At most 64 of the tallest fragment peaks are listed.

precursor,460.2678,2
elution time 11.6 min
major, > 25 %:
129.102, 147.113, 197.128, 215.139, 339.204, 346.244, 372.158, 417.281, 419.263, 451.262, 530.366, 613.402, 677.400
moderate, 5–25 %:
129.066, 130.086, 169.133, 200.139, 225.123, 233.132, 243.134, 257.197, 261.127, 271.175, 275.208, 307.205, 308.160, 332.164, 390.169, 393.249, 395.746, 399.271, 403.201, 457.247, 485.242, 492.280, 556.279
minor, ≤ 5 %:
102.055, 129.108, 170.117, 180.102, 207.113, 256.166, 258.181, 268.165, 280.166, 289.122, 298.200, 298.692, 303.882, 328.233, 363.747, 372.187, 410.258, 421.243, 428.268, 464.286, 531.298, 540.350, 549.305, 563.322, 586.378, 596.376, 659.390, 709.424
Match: EIM[+15.9949]LAAKK 0.99
Mods: oxidation on M3
Theoretical neutral mass: 918.5208 Da
Precursor mass error: +0.2 ppm
Matched intensity: 78%
Bonds covered: 7 of 7
From protein: Cytochrome c oxidase subunit 5B, mitochondrial (COX5B, P10606)
Position in protein: 50-57
Organism: Homo sapiens
Neutral mass: 918.521 Da
Peak identities:
147.113	y1
275.208	y2
346.244	y3
417.281	y4
530.366	y5
677.400	y6
339.204	y6^2+
395.746	y7^2+
243.134	b2
390.169	b3
129.102	y1-H2O
130.086	y1-NH3
257.197	y2-H2O
258.181	y2-NH3
328.233	y3-H2O
399.271	y4-H2O
613.402	y6-CH4SO
307.205	y6-CH4SO^2+
363.747	y7-CH4SO^2+
225.123	b2-H2O
372.158	b3-H2O
485.242	b4-H2O
556.279	b5-H2O
709.424	b7-CH4SO
102.055	a1
215.139	a2
428.268	precursor-CH4SO^2+
451.262	precursor-H2O^2+
200.139	internal AK
233.132	internal IM[+15.9949]-CO
256.166	internal LAA
261.127	internal IM[+15.9949]
271.175	internal AAK
332.164	internal M[+15.9949]LA
403.201	internal M[+15.9949]LAA

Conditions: Origin (species): Homo sapiens. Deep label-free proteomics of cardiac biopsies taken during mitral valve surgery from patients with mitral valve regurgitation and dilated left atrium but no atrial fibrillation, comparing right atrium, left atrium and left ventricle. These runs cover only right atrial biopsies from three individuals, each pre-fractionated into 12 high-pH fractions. Digestion protease: trypsin. The instrument was Q Exactive, and the fragmentation method was HCD.